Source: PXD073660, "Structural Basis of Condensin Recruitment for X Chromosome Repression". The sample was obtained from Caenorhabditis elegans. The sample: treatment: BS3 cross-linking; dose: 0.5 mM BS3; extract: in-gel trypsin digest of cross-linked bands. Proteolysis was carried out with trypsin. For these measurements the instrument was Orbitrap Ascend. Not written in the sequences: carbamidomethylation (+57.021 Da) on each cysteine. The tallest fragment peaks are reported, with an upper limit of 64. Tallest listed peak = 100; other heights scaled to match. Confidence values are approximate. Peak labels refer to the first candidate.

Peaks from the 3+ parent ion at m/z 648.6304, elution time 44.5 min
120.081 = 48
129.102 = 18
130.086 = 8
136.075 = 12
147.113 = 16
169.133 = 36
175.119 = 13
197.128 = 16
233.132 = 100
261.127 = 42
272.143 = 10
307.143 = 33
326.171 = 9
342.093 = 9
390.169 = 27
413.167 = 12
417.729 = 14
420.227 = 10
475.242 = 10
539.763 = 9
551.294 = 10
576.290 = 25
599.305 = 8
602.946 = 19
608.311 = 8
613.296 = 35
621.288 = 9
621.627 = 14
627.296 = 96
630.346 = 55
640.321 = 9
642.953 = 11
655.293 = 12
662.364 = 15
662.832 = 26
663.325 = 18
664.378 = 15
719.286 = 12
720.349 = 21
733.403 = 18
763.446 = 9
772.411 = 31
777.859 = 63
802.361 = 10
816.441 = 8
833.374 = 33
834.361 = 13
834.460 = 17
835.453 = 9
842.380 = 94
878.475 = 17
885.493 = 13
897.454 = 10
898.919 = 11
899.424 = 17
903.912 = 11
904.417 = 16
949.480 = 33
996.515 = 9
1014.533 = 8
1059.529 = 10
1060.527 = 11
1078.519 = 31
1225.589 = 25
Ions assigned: 120.081 (imm. F), 129.102 (y1-H2O), 130.086 (y1-NH3), 147.113 (y1), 197.128 (b2-CH4SO), 233.132 (a2), 261.127 (b2), 307.143 (y2), 326.171 (b3-CH4SO), 390.169 (b3), 417.729 (y7 2+), 420.227 (y3), 475.242 (y8 2+), 539.763 (y9 2+), 613.296 (y10 2+), 627.296 (precursor-CH4SO 3+), 642.953 (precursor-NH3 3+), 655.293 (b6-CH4SO), 662.364 (y5), 662.832 (y11 2+), 719.286 (b6), 720.349 (y12 2+), 733.403 (y6), 777.859 (y13 2+), 802.361 (b7-CH4SO), 816.441 (y7-H2O), 833.374 (y14-H2O 2+), 842.380 (y14 2+), 898.919 (y15 2+), 899.424 (y15 2+ iso1), 949.480 (y8), 1078.519 (y9), 1225.589 (y10)
Sequence: M(+15.99)LEDDVFEDTANKICK
Certainty: confident
Modifications: oxidation on M1
Formula: C81H130N20O31S2
Calculated monoisotopic mass: 1942.8652 Da
Cleavages seen: 14 of 15